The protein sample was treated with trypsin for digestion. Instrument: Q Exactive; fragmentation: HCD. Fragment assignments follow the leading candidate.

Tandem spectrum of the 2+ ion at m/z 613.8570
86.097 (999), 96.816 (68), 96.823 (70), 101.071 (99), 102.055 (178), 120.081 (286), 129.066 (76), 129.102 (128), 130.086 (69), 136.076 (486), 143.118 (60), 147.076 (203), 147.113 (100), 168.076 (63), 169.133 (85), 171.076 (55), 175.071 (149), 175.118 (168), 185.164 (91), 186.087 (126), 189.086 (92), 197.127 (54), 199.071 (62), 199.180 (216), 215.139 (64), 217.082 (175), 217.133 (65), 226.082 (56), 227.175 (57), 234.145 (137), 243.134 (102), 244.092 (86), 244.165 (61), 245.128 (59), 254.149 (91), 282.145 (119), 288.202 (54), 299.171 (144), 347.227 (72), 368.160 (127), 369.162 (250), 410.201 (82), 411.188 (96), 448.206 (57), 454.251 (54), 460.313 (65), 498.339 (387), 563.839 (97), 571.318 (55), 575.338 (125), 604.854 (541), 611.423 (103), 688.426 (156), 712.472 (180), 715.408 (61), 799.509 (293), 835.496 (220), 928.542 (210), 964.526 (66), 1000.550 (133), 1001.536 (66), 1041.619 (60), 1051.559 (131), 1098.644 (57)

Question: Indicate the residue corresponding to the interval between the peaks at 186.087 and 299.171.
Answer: The gap amounts to 113.084; the matching residue is leucine or isoleucine (L/I) at residue mass 113.084.

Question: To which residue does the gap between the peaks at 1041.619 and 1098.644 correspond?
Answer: The spacing comes out at 57.025. That corresponds to glycine (G), residue mass 57.021.

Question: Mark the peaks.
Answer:
ion	m/z
Imm-L/I	86.097
precursor-H2O++	604.854
y4+	498.339
y7+	799.509
int LL-CO	199.180
y8+	928.542
y6+	712.472
Imm-E	102.055
int ES	217.082
y1+	175.118
b3+	299.171
b2+	186.087
b3-NH3+	282.145
y5+	611.423
int LE	243.134
a1+	101.071
b4-NH3+	411.188
int ST	189.086
b4-H2O+	410.201
int TL	215.139
b2-H2O+	168.076
int ES-H2O	199.071
y9+	1041.619
int LL	227.175
y10+	1098.644
int ST-H2O	171.076
int TL-H2O	197.127
y2+	288.202

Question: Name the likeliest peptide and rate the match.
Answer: QGLESTLPLLR (99%)
Further peaks fit a co-eluting peptide: SSSEFLDIISK (2+, m/z 613.32): y1+ 147.113, b2+ 175.071, y2+ 234.145, y3+ 347.227, y4+ 460.313, y5+ 575.338, y6+ 688.426, y7+ 835.496, y8+ 964.526, y9+ 1051.559